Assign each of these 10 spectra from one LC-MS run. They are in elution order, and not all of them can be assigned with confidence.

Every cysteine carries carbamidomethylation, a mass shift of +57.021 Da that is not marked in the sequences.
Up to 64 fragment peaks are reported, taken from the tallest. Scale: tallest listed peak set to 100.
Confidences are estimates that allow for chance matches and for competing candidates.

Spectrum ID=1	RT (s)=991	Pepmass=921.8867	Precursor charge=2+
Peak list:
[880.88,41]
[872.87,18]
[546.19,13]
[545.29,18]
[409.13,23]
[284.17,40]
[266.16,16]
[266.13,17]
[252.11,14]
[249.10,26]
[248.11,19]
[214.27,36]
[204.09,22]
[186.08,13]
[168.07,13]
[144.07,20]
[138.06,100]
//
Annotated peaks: 284.17 y2 +HK, 545.29 y4 +FN, 266.13 b2 +QH, 266.16 y2-H2O, 248.11 b2-H2O, 249.10 b2-NH3, 409.13 b3-NH3, 546.19 b4-NH3
Best match: QHCHSDDTAM[Oxidation]VFNHK (toss-up)

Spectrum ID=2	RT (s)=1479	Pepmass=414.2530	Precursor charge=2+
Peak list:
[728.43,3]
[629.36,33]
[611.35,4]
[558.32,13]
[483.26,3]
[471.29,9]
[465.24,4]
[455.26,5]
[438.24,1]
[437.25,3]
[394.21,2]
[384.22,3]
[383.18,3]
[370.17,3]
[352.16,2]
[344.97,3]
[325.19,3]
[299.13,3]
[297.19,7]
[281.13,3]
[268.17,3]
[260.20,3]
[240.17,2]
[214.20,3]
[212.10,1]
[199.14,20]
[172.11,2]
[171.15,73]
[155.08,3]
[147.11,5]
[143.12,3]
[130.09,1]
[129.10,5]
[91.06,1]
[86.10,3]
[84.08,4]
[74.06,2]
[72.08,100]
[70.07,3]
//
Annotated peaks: 147.11 y1 +K, 260.20 y2 +I, 471.29 y5 +GPG, 558.32 y6 +S, 629.36 y7 +A, 728.43 y8 +V, 199.14 b2 +VV, 129.10 y1-H2O, 130.09 y1-NH3, 611.35 y7-H2O, 171.15 a2, 155.08 internal GP, 212.10 internal GPG, 268.17 internal PGI, 299.13 internal SGPG, 325.19 internal GPGI, 70.07 immonium P, 72.08 immonium V, 84.08 immonium K-NH3, 86.10 immonium L/I
Best match: VVASGPGIK (near certain)
Modified residues: none
Calculated monoisotopic mass: 826.4913 Da
Mass error: +0.2 ppm

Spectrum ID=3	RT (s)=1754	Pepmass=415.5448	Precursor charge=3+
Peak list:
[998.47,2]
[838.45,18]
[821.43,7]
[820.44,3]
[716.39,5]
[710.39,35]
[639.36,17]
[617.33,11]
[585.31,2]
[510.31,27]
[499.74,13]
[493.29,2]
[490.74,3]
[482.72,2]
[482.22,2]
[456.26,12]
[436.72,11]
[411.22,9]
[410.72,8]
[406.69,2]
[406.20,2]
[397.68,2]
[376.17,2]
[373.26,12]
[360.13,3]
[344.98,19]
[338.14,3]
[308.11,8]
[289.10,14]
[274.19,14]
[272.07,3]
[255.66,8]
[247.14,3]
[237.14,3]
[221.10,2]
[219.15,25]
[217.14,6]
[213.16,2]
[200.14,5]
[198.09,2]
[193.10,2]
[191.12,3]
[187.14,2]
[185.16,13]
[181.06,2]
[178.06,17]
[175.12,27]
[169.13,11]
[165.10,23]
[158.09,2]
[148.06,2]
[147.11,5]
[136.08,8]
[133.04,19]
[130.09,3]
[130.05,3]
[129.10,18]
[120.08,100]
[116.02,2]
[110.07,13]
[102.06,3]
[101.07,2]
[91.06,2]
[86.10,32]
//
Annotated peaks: 175.12 y1 +R, 274.19 y2 +V, 373.26 y3 +V, 510.31 y4 +H, 255.66 y4^2, 639.36 y5 +E, 710.39 y6 +A, 838.45 y7 +Q, 998.47 y8 +C, 499.74 y8^2, 247.14 b2 +VF, 158.09 y1-NH3, 493.29 y4-NH3, 820.44 y7-H2O, 821.43 y7-NH3, 410.72 y7-H2O^2, 411.22 y7-NH3^2, 490.74 y8-H2O^2, 219.15 a2, 237.14 internal HV, 289.10 internal CQ, 308.11 internal FC, 338.14 internal AEH, 360.13 internal CQA, 101.07 immonium Q, 102.06 immonium E, 110.07 immonium H, 120.08 immonium F, 133.04 immonium C(cam)
Best match: VFCQAEHVVR (near certain)
Modified residues: only the fixed ones
Calculated monoisotopic mass: 1243.6132 Da
Mass error: -0.5 ppm

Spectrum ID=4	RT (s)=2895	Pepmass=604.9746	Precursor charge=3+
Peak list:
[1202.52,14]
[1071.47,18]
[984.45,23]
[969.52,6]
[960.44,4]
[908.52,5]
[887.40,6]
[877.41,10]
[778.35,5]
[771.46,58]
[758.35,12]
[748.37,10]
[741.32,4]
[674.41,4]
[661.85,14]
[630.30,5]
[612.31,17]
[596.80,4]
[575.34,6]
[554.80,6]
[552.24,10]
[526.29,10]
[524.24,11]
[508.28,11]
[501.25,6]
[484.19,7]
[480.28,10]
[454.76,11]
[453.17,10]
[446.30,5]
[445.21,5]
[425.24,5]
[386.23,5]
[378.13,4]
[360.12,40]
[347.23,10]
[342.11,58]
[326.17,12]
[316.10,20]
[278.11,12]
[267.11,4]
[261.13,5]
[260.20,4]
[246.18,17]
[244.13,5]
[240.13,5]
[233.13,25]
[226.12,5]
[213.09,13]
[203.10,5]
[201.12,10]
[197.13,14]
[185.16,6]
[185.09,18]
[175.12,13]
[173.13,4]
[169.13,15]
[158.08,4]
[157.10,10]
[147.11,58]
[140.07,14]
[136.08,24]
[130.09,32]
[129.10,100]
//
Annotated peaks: 147.11 y1 +K, 246.18 y2 +V, 347.23 y3 +T, 446.30 y4 +V, 575.34 y5 +E, 674.41 y6 +V, 771.46 y7 +P, 386.23 y7^2, 908.52 y8 +H, 454.76 y8^2, 554.80 y10^2 +AE, 612.31 y11^2 +D, 661.85 y12^2 +V, 378.13 b3 +ETM[Oxidation], 129.10 y1-H2O, 130.09 y1-NH3, 213.09 b2-H2O, 360.12 b3-H2O, 526.29 b5-CH4SO, 758.35 b7-H2O, 887.40 b8-H2O, 203.10 a2, 326.17 internal PVE, 425.24 internal PVEV, 453.17 internal DAEH
Best match: ETM[Oxidation]IVDAEHPVEVTVK (near certain)
Modified residues: oxidation on M3
Calculated monoisotopic mass: 1811.8975 Da
Mass error: +2.5 ppm

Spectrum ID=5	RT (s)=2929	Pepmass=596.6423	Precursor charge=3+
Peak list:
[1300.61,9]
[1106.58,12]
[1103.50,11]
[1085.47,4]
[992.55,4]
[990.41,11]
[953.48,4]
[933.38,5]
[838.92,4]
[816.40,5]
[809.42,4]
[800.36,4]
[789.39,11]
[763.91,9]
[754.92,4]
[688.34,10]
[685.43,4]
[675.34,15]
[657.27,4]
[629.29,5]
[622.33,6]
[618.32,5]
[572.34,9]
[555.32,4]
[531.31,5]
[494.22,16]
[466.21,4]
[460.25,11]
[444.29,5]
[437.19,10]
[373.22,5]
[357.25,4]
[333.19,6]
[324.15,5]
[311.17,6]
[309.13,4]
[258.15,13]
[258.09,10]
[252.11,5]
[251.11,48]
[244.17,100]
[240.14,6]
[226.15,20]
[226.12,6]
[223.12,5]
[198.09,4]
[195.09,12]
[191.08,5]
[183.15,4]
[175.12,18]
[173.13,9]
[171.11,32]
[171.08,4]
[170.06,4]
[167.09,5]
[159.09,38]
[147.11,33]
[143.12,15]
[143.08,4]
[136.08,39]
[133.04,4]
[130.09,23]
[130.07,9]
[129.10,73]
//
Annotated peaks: 147.11 y1 +K, 244.17 y2 +P, 357.25 y3 +L, 444.29 y4 +S, 572.34 y5 +Q, 685.43 y6 +I, 992.55 y9 +SGY, 1106.58 y10 +N, 622.33 y11^2 +H, 809.42 y15^2, 171.11 b2 +LG, 258.15 b3 +S, 1103.50 b11, 129.10 y1-H2O, 130.09 y1-NH3, 226.15 y2-H2O, 555.32 y5-NH3, 240.14 b3-H2O, 1085.47 b11-H2O, 143.12 a2, 167.09 internal GH-CO, 195.09 internal GH, 309.13 internal GHN, 136.08 immonium Y
Best match: LGSMVGHNSGYIQSLPK (near certain)
Modified residues: none
Calculated monoisotopic mass: 1786.9036 Da
Mass error: +0.8 ppm

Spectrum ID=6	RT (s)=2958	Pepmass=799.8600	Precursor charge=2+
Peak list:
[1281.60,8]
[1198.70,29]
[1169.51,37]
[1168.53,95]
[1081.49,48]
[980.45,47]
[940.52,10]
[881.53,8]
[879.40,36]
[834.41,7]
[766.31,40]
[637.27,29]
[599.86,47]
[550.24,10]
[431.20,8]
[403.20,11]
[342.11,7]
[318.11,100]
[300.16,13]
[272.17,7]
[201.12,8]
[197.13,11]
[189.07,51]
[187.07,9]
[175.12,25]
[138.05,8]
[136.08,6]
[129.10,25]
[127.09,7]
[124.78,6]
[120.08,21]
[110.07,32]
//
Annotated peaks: 175.12 y1 +R, 550.24 y4 +CTN, 637.27 y5 +S, 766.31 y6 +E, 879.40 y7 +L, 980.45 y8 +T, 1081.49 y9 +T, 1168.53 y10 +S, 1281.60 y11 +I, 189.07 b2 +MG, 318.11 b3 +E, 431.20 b4 +I, 403.20 a4, 187.07 internal GE, 201.12 internal IS, 300.16 internal GEI
Best match: MGEISTTLESCTNR (near certain)
Modified residues: only the fixed ones
Calculated monoisotopic mass: 1597.7076 Da
Mass error: -1.4 ppm

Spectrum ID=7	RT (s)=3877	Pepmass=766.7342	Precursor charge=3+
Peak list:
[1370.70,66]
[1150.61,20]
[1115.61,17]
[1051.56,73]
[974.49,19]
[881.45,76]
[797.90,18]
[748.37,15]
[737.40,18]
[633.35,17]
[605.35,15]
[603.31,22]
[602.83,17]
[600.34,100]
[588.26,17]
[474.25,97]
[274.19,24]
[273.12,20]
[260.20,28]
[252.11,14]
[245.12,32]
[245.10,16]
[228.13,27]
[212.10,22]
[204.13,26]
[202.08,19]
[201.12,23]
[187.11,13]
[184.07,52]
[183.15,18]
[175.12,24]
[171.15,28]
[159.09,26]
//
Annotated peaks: 260.20 y2 +IK, 600.34 y5 +PQD, 737.40 y6 +H, 881.45 y8 +GS, 1051.56 y10 +AV, 1150.61 y11 +V, 1370.70 y13 +GY, 202.08 b3 +GSG, 273.12 b4 +A, 588.26 b7 +TDV, 797.90 y15-NH3^2, 184.07 b3-H2O, 245.12 a4, 228.13 internal VQ
Best match: GSGATDVVQIGYVAVGSHPQDIK (very likely)
Modified residues: none
Calculated monoisotopic mass: 2297.1652 Da
Mass error: +6.8 ppm

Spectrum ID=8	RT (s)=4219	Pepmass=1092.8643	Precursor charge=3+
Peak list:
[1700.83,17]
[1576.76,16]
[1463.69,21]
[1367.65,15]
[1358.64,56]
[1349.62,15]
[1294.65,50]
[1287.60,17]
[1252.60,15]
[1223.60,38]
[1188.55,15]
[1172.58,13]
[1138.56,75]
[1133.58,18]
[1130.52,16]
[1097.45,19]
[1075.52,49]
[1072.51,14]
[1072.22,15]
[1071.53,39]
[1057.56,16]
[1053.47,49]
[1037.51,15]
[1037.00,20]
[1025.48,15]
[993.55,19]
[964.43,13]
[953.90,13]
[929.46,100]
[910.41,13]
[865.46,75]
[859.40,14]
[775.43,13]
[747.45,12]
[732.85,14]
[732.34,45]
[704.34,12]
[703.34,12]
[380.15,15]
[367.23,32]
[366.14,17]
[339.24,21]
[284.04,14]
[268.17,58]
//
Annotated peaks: 929.46 y7, 1057.56 y8 +K, 1172.58 y9 +D, 1287.60 y10 +D, 1358.64 y11 +A, 1700.83 y15, 1072.51 y19^2, 268.17 b3 +GPL, 367.23 b4 +V, 1133.58 b12, 1463.69 b15 +SQD, 732.34 b15^2, 1576.76 b16 +I, 865.46 y7-CH4SO, 993.55 y8-CH4SO, 1223.60 y10-CH4SO, 1294.65 y11-CH4SO, 859.40 b18-NH3^2, 339.24 a4
Best match: GPLVLTGHGEGDSQDISAALADDKPM[Oxidation]YALYR (very likely)
Modified residues: oxidation on M26
Calculated monoisotopic mass: 3275.5769 Da
Mass error: -1.8 ppm

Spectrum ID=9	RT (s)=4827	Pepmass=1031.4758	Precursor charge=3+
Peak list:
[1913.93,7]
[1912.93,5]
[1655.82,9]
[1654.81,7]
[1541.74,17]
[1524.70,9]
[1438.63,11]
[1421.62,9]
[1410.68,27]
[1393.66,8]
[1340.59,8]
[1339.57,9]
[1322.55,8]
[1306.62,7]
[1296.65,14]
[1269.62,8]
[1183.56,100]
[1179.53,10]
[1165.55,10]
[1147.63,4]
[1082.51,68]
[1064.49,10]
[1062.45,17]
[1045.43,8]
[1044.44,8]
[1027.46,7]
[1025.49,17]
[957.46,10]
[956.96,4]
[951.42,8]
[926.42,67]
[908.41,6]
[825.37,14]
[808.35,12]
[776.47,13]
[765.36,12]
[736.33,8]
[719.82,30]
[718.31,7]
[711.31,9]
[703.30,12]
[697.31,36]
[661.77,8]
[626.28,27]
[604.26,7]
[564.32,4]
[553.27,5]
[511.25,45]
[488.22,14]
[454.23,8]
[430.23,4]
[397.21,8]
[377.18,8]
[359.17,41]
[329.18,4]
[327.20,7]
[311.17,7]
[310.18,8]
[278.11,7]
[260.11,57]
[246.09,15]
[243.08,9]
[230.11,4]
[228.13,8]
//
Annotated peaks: 310.18 y2 +YK, 397.21 y3 +S, 454.23 y4 +G, 511.25 y5 +G, 626.28 y6 +D, 697.31 y7 +A, 825.37 y8 +Q, 926.42 y9 +T, 1025.49 y10 +V, 1082.51 y11 +G, 1183.56 y12 +T, 1296.65 y13 +I, 1410.68 y14 +N, 1541.74 y15 +M, 1654.81 y16 +L, 260.11 b2 +MQ, 359.17 b3 +V, 488.22 b4 +E, 703.30 b6 +NT, 1062.45 b10, 1339.57 b12 +YN, 1438.63 b13 +V, 808.35 y8-NH3, 908.41 y9-H2O, 1064.49 y11-H2O, 1165.55 y12-H2O, 1393.66 y14-NH3, 1524.70 y15-NH3, 243.08 b2-NH3, 1044.44 b10-H2O, 1045.43 b10-NH3, 228.13 internal QV, 230.11 internal TQ, 246.09 internal MN, 278.11 internal YN, 311.17 internal NIT-H2O, 327.20 internal NVL, 329.18 internal NIT, 377.18 internal YNV, 1655.82 y16+i
Best match: MQVENTSGNTYNVLMNITGVTQADGGSYK (very likely)
Modified residues: none
Calculated monoisotopic mass: 3091.4227 Da
Mass error: -5.5 ppm

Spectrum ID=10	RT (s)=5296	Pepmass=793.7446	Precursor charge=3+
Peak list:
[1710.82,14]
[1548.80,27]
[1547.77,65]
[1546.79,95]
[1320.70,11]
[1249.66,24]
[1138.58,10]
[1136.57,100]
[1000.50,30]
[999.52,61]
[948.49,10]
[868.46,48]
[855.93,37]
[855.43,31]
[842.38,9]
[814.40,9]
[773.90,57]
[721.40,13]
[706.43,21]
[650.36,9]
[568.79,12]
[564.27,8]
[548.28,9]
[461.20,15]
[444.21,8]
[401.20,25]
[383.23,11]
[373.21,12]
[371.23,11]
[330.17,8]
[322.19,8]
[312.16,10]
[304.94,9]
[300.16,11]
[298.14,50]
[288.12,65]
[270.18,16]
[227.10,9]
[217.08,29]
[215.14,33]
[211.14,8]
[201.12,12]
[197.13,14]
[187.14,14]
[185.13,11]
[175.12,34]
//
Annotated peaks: 175.12 y1 +R, 322.19 y2 +F, 650.36 y5 +TNL, 721.40 y6 +A, 868.46 y7 +F, 999.52 y8 +M, 1136.57 y9 +H, 568.79 y9^2, 1249.66 y10 +I, 1320.70 y11 +A, 1546.79 y13 +PE, 773.90 y13^2, 855.43 y14^2 +Y, 270.18 b3 +GVI, 371.23 b4 +T, 185.13 internal AI, 187.14 internal IT-CO, 197.13 internal IT-H2O, 215.14 internal IT, 217.08 internal TD, 227.10 internal PE, 288.12 internal TDA, 298.14 internal PEA, 300.16 internal DAI, 312.16 internal ITD-H2O, 330.17 internal ITD, 401.20 internal ITDA, 461.20 internal YPEA, 855.93 y14^2+i
Best match: GVITDAIYPEAIHMFATNLFR (near certain)
Modified residues: none
Calculated monoisotopic mass: 2378.2093 Da
Mass error: +1.1 ppm

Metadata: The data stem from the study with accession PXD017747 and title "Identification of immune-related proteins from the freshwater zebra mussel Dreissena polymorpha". The sample was sourced from Dreissena polymorpha. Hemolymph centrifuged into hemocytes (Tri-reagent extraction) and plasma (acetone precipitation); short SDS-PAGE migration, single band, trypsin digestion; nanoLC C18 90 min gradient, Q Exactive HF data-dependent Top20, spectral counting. Proteolytic enzyme: trypsin. The mass spectrometer was Q Exactive HF.